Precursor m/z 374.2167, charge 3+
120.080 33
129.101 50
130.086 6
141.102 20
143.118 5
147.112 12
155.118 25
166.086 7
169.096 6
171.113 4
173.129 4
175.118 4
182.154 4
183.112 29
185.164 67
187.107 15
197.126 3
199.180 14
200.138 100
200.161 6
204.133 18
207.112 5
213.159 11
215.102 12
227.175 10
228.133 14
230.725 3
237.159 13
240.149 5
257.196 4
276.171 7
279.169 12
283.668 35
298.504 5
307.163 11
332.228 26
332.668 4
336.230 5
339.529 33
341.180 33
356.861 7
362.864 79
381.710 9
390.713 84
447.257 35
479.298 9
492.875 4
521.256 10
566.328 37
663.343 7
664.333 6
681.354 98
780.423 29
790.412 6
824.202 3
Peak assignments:
147.112  y(1)
332.228  y(2)
479.298  y(3)
240.149  y(3)^2
566.328  y(4)
283.668  y(4)^2
681.354  y(5)
341.180  y(5)^2
780.423  y(6)
390.713  y(6)^2
447.257  y(7)^2
228.133  b(2)
129.101  y(1)-H2O
130.086  y(1)-NH3
663.343  y(5)-H2O
664.333  y(5)-NH3
332.668  y(5)-NH3^2
381.710  y(6)-H2O^2
200.138  a(2)
185.164  int(LV-CO)
187.107  int(VD-CO)
199.180  int(LL-CO)
213.159  int(LV)
215.102  int(VD)
227.175  int(LL)
120.080  immonium F
Best candidate: NLLVDSFK(+57.02)K 70%; alternatively something unlisted 30%
Measured neutral mass: 1119.628 Da

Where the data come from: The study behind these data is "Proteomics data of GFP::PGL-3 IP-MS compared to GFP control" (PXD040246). Sample from Caenorhabditis elegans. The sample: material: embryos; treatment: heat stress (26 °C); extract: GFP-Trap immunoprecipitation. Proteolysis: trypsin. Acquired on Orbitrap Exploris 480 with HCD.